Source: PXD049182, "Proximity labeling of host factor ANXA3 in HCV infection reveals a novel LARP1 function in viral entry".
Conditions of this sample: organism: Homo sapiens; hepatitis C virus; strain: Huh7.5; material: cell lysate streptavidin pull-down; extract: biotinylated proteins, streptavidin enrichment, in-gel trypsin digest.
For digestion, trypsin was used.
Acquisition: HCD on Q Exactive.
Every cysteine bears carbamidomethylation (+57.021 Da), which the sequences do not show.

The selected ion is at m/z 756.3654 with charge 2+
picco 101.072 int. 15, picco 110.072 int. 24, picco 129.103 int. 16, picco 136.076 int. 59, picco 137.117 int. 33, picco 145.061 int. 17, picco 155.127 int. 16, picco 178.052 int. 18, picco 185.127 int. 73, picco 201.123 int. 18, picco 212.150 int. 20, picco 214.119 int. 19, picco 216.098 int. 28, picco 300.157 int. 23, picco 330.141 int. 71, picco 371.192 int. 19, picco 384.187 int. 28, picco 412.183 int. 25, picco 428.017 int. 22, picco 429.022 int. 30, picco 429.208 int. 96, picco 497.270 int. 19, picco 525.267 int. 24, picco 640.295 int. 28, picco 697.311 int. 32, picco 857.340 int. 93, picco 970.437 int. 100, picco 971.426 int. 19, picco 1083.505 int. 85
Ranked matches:
- SGANVLICGPNGCGK(+8): near certain, 98%
PTMs: a heavy SILAC label on K15
Chemical formula: C54[13C]6H102N18[15N]2O21S2
Calculated mass: 1510.7112 Da
Backbone bonds with an ion: 10 of 14
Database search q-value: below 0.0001
Observed mass: 1510.716 Da
Order not fixed by the main ion series: S1-G2, P10-C13
Peak labels: 155.13 -> y1 | 212.15 -> y2 | 640.30 -> y6 | 697.31 -> y7 | 857.34 -> y8 | 970.44 -> y9 | 145.06 -> b2 | 216.10 -> b3 | 330.14 -> b4 | 429.21 -> b5 | 137.12 -> y1-H2O | 412.18 -> b5-NH3 | 525.27 -> b6-NH3 | 214.12 -> int. NV